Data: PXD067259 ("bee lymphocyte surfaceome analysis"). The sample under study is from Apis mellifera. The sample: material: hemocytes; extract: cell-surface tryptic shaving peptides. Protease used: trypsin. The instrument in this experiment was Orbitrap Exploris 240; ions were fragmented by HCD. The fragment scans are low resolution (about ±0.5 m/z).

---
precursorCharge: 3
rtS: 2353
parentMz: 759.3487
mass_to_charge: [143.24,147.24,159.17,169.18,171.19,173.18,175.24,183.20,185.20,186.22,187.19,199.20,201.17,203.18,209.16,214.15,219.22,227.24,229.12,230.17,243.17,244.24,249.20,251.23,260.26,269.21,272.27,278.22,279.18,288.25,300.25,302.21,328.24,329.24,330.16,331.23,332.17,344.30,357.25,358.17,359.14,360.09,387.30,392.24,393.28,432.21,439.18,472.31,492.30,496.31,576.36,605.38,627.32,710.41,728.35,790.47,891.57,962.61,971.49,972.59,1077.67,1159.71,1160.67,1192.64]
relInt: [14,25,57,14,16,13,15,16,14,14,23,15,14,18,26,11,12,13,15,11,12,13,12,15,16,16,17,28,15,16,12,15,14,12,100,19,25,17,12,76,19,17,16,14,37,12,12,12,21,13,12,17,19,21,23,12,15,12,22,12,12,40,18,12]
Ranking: {"HATEGMTWGIDGETGQLVDMK": "99%"}
Elemental formula: C96H150N26O34S2 | Explained intensity: 29% | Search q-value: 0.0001 | Taxon: Apis mellifera | Neutral mass: 2275.024 Da | Residues the ladder does not order: H1-A2, T3-E4, W8-G9, G12-E13, G15-Q16
Peak annotations: 147.24 (y1) | 159.17 (imm W) | 209.16 (b2) | 278.22 (y2) | 393.28 (y3) | 439.18 (b4) | 492.30 (y4) | 496.31 (b5) | 605.38 (y5) | 627.32 (b6) | 728.35 (b7) | 790.47 (y7) | 891.57 (y8) | 971.49 (b9) | 972.59 (b9 iso1) | 1077.67 (y10) | 1192.64 (y11)